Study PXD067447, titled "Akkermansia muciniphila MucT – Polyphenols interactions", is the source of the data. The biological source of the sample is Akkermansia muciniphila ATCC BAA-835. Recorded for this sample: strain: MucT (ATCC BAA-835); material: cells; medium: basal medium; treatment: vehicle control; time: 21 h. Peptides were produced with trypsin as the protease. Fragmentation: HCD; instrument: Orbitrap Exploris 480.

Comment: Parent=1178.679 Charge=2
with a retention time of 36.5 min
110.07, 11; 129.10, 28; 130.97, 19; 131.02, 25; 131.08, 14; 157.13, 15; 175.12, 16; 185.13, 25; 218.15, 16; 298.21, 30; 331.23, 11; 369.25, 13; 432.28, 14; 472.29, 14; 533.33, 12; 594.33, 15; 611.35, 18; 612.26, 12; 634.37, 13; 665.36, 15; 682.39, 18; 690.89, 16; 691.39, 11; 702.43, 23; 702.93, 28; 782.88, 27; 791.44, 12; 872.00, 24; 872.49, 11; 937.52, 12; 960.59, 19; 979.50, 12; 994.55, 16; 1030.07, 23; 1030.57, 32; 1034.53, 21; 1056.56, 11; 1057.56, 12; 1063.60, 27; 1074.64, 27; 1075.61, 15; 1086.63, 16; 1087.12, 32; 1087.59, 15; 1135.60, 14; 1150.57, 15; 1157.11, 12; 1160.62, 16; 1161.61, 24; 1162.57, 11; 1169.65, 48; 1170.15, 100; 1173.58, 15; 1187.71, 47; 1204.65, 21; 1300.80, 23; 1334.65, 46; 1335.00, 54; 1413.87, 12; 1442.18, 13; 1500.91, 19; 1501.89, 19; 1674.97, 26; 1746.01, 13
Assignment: ALLANQAC[Propionamide]SLILNGRITTTLAK 0.90
Monoisotopic mass: 2355.3308 Da | Source protein: Large ribosomal subunit protein bL17 (rplQ, B2UL54) | Protein positions: 19-40 | Taxon: Akkermansia muciniphila | Neutral mass: 2355.343 Da
What each peak is: y2 +AK at 218.15, y3 +L at 331.23, y4 +T at 432.28, y5 +T at 533.33, y6 +T at 634.37, y9 +GRI at 960.59, y10 +N at 1074.64, y11 +L at 1187.71, y12 +I at 1300.80, y13 +L at 1413.87, y14 +S at 1500.91, y15 +C[Propionamide] at 1674.97, y16 +A at 1746.01, y17++ +Q at 937.52, y18++ +N at 994.55, y19++ +A at 1030.07, y20++ +L at 1086.63, b2 +AL at 185.13, b3 +L at 298.21, b4 +A at 369.25, b6 +NQ at 611.35, b7 +A at 682.39, b10 +C[Propionamide]SL at 1056.56, b11 +I at 1169.65, y1-H2O at 129.10, b6-NH3 at 594.33, b7-NH3 at 665.36, a2 at 157.13, p-NH3++ at 1170.15, RITT internal at 472.29, y19++ iso1 at 1030.57, b10 iso1 at 1057.56